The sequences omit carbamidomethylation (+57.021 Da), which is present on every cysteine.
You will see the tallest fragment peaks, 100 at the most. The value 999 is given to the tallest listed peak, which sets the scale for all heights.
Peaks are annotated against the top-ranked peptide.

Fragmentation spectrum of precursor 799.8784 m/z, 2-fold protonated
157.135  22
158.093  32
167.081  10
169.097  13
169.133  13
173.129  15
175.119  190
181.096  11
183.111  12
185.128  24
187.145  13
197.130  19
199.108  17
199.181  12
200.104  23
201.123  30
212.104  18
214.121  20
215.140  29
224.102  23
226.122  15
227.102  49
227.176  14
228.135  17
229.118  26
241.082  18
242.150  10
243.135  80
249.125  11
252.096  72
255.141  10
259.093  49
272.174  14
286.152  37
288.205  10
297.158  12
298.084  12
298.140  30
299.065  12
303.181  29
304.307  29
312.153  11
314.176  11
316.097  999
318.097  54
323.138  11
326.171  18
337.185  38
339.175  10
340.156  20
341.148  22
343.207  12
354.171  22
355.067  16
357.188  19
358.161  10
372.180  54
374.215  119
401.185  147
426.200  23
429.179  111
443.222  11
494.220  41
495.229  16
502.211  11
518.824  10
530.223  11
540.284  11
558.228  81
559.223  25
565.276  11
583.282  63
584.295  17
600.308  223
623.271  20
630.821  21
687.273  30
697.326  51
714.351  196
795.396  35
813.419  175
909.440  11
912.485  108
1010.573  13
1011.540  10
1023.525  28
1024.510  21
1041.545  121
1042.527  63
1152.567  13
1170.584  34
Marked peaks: 158.093 is y1-NH3+ | 175.119 is y1+ | 199.108 is internal PE-CO | 200.104 is internal AQ | 201.123 is internal EV-CO | 212.104 is internal NP | 214.121 is internal VN | 215.140 is internal LE-CO | 227.102 is internal PE | 229.118 is internal EV | 241.082 is internal EE-H2O | 243.135 is internal LE | 252.096 is b3-CH4SO+ | 259.093 is internal EE | 286.152 is y2-NH3+ | 298.084 is b3-H2O+ | 298.140 is internal PEA | 299.065 is b3-NH3+ | 303.181 is y2+ | 316.097 is b3+ | 323.138 is internal NPE-H2O | 341.148 is internal NPE | 357.188 is y3-NH3+ | 358.161 is internal EEV | 372.180 is internal LEE | 374.215 is y3+ | 401.185 is a4+ | 426.200 is internal PEAQ | 429.179 is b4+ | 558.228 is b5+ | 583.282 is y5-NH3+ | 600.308 is y5+ | 623.271 is b6-CH4SO+ | 687.273 is b6+ | 697.326 is y6-NH3+ | 714.351 is y6+ | 795.396 is y7-H2O+ | 813.419 is y7+ | 912.485 is y8+ | 1023.525 is y9-H2O+ | 1024.510 is y9-NH3+ | 1041.545 is y9+ | 1152.567 is y10-H2O+ | 1170.584 is y10+
Peptide: [Gln->pyro-Glu]-QGM[Oxidation]LEEVVNPEAQR
Certainty: very high, 99%
Mods: cyclisation to pyroglutamate on the N-terminus and oxidation on M3
Formula: C66H107N19O25S
Error: +1.0 ppm
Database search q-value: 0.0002
Protein's organism: Homo sapiens
Neutral mass: 1597.742 Da

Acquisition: The sample under study is from Homo sapiens. The digest was prepared with trypsin. Instrument: Q Exactive.